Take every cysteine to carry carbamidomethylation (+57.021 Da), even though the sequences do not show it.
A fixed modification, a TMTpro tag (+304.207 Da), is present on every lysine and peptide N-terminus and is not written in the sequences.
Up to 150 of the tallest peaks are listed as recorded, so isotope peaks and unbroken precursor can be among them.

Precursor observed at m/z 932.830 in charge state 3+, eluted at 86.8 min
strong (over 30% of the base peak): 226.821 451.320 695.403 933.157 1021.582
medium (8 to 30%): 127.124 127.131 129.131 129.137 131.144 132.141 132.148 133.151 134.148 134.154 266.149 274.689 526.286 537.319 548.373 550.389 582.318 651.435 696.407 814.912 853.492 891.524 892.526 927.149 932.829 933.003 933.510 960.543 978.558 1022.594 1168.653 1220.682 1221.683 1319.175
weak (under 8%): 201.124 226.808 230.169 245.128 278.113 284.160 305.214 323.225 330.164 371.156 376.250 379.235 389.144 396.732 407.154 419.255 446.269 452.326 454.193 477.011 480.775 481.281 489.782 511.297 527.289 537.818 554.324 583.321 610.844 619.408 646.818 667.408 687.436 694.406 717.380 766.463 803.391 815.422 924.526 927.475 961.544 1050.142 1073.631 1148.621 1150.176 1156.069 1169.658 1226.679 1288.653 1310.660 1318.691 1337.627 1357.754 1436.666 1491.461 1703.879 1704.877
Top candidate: NYIPVSIEYNMFPASDTVK - 0.99
Intensity explained: 68%; Bonds covered: 14 of 18; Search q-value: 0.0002; Protein: Uncharacterized protein (Bd1580, Q6MMP6); Position in protein: 271-289; Protein's organism: Bdellovibrio bacteriovorus; Measured neutral mass: 2795.468 Da
Peak labels: 451.320 y1 | 550.389 y2 | 651.435 y3 | 766.463 y4 | 853.492 y5 | 924.526 y6 | 1021.582 y7 | 511.297 y7(2+) | 1168.653 y8 | 419.255 b1 | 582.318 b2 | 695.403 b3 | 891.524 b5 | 978.558 b6 | 1220.682 b8 | 960.543 b6-H2O | 1073.631 b7-H2O | 554.324 a2 | 667.408 a3 | 927.149 precursor-NH3(3+) | 932.829 precursor(3+) | 201.124 internal SI | 245.128 internal FP | 266.149 internal PVS-H2O | 278.113 internal YN | 284.160 internal PVS | 330.164 internal SIE | 371.156 internal PASD | 389.144 internal EYN-H2O | 407.154 internal EYN | 526.286 internal PVSIE | 305.214 intact tag | 127.124 reporter ion | 127.131 reporter ion | 129.131 reporter ion | 129.137 reporter ion | 131.144 reporter ion | 132.141 reporter ion | 132.148 reporter ion | 133.151 reporter ion | 134.148 reporter ion | 134.154 reporter ion | 452.326 y1 13C | 527.289 internal PVSIE 13C | 583.321 b2 13C | 696.407 b3 13C | 892.526 b5 13C | 927.475 precursor-NH3(3+) 13C | 933.157 precursor(3+) 13C | 961.544 b6-H2O 13C | 1022.594 y7 13C | 1169.658 y8 13C | 1221.683 b8 13C

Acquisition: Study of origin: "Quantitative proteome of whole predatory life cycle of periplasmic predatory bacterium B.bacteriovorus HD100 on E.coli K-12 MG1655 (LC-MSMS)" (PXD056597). The material is from Bdellovibrio bacteriovorus HD100. Recorded for this sample: strain: HD100 and K-12 MG1655; material: cell pellet; genotype: wild type; medium: Ca/HEPES buffer. Proteolytic enzyme: trypsin. Mass spectrometer: Orbitrap Fusion Lumos.